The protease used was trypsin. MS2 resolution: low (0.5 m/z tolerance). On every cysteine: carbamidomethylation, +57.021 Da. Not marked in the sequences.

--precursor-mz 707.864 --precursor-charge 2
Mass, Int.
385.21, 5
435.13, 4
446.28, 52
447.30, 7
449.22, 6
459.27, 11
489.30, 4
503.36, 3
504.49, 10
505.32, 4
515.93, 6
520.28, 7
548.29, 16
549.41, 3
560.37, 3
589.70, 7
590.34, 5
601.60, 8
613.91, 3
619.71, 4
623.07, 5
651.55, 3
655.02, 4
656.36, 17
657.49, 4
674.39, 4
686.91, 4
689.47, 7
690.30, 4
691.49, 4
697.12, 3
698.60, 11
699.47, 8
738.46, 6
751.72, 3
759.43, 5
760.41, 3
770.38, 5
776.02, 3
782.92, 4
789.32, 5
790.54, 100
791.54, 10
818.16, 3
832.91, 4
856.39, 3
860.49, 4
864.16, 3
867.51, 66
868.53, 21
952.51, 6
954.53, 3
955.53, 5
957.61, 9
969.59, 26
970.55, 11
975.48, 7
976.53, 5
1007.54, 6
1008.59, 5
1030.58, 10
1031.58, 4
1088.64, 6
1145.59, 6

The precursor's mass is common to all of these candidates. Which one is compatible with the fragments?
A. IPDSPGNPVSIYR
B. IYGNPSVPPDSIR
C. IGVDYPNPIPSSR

Select C (IGVDYPNPIPSSR). Matching b and y ions: 1 for A, 1 for B and 14 for C.

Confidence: 0.99
Assignments: 446.28 (y4+), 656.36 (y6+), 770.38 (y7+), 867.51 (y8+), 1030.58 (y9+), 1145.59 (y10+), 385.21 (b4+), 548.29 (b5+), 759.43 (b7+), 856.39 (b8+), 969.59 (b9+), 952.51 (b9-NH3+), 520.28 (a5+), 447.30 (y4+ M+1), 549.41 (b5+ M+1), 657.49 (y6+ M+1), 760.41 (b7+ M+1), 868.53 (y8+ M+1), 970.55 (b9+ M+1), 1031.58 (y9+ M+1)